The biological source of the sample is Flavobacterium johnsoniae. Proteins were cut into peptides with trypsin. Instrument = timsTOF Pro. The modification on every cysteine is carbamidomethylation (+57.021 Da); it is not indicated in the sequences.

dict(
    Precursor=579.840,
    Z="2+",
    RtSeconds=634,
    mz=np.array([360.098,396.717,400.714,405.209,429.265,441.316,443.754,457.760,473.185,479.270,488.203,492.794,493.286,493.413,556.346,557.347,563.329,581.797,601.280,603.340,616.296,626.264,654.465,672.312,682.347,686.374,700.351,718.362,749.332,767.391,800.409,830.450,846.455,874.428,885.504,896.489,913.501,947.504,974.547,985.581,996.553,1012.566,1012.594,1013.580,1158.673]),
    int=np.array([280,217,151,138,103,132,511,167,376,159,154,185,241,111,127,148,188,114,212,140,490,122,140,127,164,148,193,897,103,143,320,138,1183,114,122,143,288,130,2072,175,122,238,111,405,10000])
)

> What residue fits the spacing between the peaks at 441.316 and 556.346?
The match is aspartate (D): gap 115.030, residue mass 115.027.

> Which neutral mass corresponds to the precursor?
It is 1157.665 Da, since (m/z − 1.00728) × 2 gives that value.

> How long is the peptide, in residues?
Residue count: 10.

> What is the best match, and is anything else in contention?
AIKKDEDLVK
Match probability: 0.99

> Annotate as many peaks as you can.
precursor at 1158.673, y(8) at 974.547, y(7) at 846.455, y(6) at 718.362, int DEDL at 473.185, b(7) at 800.409, b(8) at 913.501, b(9) at 1012.566, y(6)-H2O at 700.351, y(8)-NH3(2+) at 479.270, b(7)(2+) at 400.714, b(8)-NH3 at 896.489, y(5) at 603.340, b(4) at 441.316, b(5) at 556.346, a(8) at 885.504

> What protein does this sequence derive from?
Transcription termination factor Rho (BKM63_22575, A0A1J7BLW9), residues 123 to 132 (shared; other genes: 1).